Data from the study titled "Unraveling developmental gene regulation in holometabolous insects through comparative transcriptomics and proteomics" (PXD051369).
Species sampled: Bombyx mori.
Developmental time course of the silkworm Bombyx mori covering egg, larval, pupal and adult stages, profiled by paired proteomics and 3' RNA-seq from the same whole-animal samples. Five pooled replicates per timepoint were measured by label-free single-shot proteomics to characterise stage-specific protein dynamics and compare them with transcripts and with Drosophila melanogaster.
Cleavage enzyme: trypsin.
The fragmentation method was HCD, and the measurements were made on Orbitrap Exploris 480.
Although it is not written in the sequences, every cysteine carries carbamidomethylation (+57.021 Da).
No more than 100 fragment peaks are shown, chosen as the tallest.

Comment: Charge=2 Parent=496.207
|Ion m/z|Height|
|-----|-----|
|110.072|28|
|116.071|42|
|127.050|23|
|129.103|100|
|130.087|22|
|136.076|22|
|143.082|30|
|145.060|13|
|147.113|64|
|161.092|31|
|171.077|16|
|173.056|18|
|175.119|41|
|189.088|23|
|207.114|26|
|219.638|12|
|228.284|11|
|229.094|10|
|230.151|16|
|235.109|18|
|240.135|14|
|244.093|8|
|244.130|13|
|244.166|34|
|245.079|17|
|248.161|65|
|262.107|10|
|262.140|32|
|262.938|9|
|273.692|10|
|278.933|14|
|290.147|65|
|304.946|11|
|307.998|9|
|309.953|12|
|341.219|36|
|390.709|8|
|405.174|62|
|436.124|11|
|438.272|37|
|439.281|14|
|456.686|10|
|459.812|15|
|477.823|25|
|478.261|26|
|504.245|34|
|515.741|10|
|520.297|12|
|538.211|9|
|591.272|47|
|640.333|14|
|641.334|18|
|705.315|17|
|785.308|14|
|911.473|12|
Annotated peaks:
ion	m/z
y1 +R	175.12
y2 +D	290.15
y3 +D	405.17
y4 +V	504.25
y5 +S	591.27
y6 +N	705.32
b2 +GD	173.06
a2	145.06
ID: GDNNSVDDR
Confidence: confident
Mods: none; Formula: C36H58N14O19; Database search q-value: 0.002; Neutral mass: 990.399 Da